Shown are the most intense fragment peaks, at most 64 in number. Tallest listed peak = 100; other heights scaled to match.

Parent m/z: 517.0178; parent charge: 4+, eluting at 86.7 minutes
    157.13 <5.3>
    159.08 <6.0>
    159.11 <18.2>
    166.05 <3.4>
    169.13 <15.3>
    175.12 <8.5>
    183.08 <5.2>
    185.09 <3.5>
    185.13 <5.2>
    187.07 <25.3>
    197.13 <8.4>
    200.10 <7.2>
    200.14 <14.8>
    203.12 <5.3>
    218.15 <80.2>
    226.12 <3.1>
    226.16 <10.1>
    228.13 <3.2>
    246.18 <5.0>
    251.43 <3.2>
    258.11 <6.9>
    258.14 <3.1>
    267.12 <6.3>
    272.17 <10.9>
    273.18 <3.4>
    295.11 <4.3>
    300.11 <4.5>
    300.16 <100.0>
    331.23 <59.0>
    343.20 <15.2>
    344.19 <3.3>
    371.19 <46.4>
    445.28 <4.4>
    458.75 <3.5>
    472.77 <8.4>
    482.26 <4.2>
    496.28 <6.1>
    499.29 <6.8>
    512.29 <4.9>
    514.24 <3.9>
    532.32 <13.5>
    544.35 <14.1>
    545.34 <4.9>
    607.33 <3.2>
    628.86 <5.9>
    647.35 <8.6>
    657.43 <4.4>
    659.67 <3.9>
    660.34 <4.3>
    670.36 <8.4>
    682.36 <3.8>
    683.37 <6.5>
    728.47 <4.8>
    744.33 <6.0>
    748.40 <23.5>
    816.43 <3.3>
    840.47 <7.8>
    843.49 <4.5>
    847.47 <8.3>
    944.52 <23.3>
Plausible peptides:
- AQM(+15.99)SPHDIPKPVTDFLPR, probability 90%
Modified residues: oxidation on M3
Molecular formula: C92H145N25O27S
Share of listed intensity explained: 16%
Backbone bonds with an ion: 8 of 17
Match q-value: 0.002
Taxon: Mus musculus
Residues whose order the peaks leave open: A1-Q2, M3-P5, H6-K10, F15-P17
Peak identities:
y6 748.40
y8 944.52
y4 532.32
y5 647.35
y1 175.12
y8^2 472.77
y7 847.47
b2 200.10
b2-17 183.08
y13^3 512.29
Another precursor seems to contribute: M(+15.99)FGIDKDAIVQAVK (3+, m/z 517.61): y2 246.18, b2 295.11, y4 445.28, y5 544.35, y6 657.43, y7 728.47, y8 843.49

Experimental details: The sample originates from Mus musculus. Proteins were subjected to digestion with trypsin. Fragmentation by HCD; spectra measured on Orbitrap Exploris 480.